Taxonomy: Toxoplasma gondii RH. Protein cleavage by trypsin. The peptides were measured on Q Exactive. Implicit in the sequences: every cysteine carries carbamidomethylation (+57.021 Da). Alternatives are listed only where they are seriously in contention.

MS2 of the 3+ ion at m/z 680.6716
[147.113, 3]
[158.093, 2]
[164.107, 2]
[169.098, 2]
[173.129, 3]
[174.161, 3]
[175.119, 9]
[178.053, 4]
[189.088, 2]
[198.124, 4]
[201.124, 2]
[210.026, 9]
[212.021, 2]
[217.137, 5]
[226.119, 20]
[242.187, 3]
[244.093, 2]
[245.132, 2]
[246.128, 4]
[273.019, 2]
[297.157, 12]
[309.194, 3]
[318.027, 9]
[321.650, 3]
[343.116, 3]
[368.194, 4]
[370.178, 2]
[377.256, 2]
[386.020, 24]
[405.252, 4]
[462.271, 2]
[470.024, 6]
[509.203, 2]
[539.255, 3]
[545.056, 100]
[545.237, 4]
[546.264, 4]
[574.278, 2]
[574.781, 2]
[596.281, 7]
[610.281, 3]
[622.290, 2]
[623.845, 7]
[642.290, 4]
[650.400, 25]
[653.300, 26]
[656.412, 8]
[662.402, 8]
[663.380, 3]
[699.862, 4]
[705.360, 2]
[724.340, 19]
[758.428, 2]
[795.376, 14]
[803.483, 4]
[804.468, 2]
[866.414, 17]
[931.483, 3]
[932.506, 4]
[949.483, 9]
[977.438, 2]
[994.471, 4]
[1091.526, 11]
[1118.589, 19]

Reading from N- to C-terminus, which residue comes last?
R = arginine.

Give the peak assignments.
y1-NH3: 158.093
y1: 175.119
a2: 217.137
b2: 245.132
int PQA: 297.157
int PQAA: 368.194
int PPPL: 405.252
y5: 539.255
b5: 545.237
y12^2: 546.264
y6: 596.281
b6: 642.290
y7: 653.300
y15^2: 699.862
y8: 724.340
y9: 795.376
y10: 866.414
b9: 949.483
y11-NH3: 977.438
y11: 994.471
y12: 1091.526

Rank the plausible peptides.
MLQDGPPPLPQAAAGGGSGYR
Certainty: near certain

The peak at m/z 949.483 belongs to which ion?
The signal at m/z 949.483 is annotated b9: the first 9 residues (MLQDGPPPL), charge 1+.

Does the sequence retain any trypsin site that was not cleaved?
None.